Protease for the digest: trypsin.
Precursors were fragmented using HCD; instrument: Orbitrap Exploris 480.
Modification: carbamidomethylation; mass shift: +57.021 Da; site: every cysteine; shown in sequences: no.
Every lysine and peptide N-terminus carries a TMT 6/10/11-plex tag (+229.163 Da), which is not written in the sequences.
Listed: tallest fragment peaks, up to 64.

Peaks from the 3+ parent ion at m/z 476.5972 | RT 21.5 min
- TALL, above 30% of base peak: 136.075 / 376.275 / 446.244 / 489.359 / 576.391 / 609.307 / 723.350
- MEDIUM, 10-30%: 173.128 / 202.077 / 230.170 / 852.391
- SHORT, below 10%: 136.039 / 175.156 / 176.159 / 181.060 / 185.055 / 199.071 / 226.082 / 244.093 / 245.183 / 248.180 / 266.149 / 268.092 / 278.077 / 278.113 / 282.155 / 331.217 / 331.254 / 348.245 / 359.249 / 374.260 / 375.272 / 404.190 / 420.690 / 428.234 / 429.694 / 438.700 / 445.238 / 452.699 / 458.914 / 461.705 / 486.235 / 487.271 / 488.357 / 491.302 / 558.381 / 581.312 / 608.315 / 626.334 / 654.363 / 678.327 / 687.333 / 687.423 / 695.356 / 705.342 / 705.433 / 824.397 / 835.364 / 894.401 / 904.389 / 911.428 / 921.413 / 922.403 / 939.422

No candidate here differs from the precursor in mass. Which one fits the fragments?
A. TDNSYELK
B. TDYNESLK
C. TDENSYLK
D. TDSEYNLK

TDYNESLK, candidate B. Ion types: b and y; matched: 6 for A, 11 for B, 6 for C and 6 for D.

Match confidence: almost certain, 99%
Peaks accounted for: 376.275 -> y1+; 489.359 -> y2+; 245.183 -> y2++; 576.391 -> y3+; 705.433 -> y4+; 331.217 -> b1+; 446.244 -> b2+; 609.307 -> b3+; 723.350 -> b4+; 852.391 -> b5+; 939.422 -> b6+; 359.249 -> y1-NH3+; 558.381 -> y3-H2O+; 687.423 -> y4-H2O+; 428.234 -> b2-H2O+; 705.342 -> b4-H2O+; 835.364 -> b5-NH3+; 921.413 -> b6-H2O+; 922.403 -> b6-NH3+; 581.312 -> a3+; 695.356 -> a4+; 824.397 -> a5+; 911.428 -> a6+; 226.082 -> internal NE-H2O; 244.093 -> internal NE; 278.113 -> internal YN; 136.075 -> Y immonium; 230.170 -> intact tag